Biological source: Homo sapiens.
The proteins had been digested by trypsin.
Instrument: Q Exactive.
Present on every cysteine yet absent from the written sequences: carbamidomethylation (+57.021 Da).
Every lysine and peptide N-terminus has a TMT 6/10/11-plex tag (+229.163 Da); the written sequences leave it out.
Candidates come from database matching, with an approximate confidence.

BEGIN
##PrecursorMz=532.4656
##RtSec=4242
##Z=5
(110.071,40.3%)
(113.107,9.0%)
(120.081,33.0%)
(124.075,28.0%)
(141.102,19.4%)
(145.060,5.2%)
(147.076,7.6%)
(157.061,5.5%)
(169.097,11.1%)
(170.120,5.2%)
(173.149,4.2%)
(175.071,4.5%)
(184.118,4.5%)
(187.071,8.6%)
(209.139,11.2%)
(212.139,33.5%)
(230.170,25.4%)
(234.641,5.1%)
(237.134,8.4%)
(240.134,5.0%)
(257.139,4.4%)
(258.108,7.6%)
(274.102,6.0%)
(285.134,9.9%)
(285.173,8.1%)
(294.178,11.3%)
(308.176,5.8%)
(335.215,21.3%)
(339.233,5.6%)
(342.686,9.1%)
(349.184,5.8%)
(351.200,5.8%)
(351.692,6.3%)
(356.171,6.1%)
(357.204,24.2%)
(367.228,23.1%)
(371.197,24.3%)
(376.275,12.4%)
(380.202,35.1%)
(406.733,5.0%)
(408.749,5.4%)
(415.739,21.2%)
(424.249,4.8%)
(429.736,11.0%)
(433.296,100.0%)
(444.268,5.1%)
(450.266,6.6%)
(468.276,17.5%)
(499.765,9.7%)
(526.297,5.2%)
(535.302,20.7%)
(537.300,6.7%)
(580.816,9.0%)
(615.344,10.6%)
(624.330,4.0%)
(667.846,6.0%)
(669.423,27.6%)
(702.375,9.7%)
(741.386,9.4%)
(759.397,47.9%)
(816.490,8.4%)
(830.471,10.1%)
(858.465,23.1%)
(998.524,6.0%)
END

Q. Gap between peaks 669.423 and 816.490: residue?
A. The distance between the peaks is 147.067, which fits the residue mass of phenylalanine (F), 147.068.

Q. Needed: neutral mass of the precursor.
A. Neutral mass = 5 × (m/z − 1.00728) = 2657.292 Da.

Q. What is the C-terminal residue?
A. Lysine [K].

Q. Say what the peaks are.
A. 376.275 y1 +K | 433.296 y2 +G | 669.423 y4 +HV | 335.215 y4++ | 816.490 y5 +F | 408.749 y5++ | 444.268 y6++ +A | 537.300 y8++ +GE | 580.816 y9++ +S | 624.330 y10++ +S | 667.846 y11++ +S | 367.228 b1 +H | 184.118 b1++ | 468.276 b2 +T | 234.641 b2++ | 615.344 b3 +F | 308.176 b3++ | 702.375 b4 +S | 351.692 b4++ | 759.397 b5 +G | 380.202 b5++ | 858.465 b6 +V | 429.736 b6++ | 450.266 b2-H2O | 342.686 b4-H2O++ | 741.386 b5-H2O | 371.197 b5-H2O++ | 998.524 b8-H3PO4 | 499.765 b8-H3PO4++ | 339.233 a1 | 830.471 a6 | 145.060 int SG | 147.076 int SS-CO | 157.061 int SS-H2O | 175.071 int SS | 187.071 int GE | 209.139 int HV-CO | 237.134 int HV | 257.139 int FH-CO | 258.108 int GEA | 274.102 int SGE | 285.134 int FH | 356.171 int AFH | 110.071 imm(H) | 120.081 imm(F) | 230.170 whole tag

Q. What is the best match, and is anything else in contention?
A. HTFSGVAS(+79.97)VESSSGEAFHVGK, 98%

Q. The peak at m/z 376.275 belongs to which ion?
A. The peak at m/z 376.275 is assigned to y1, which represents the last residue (K), charge 1+.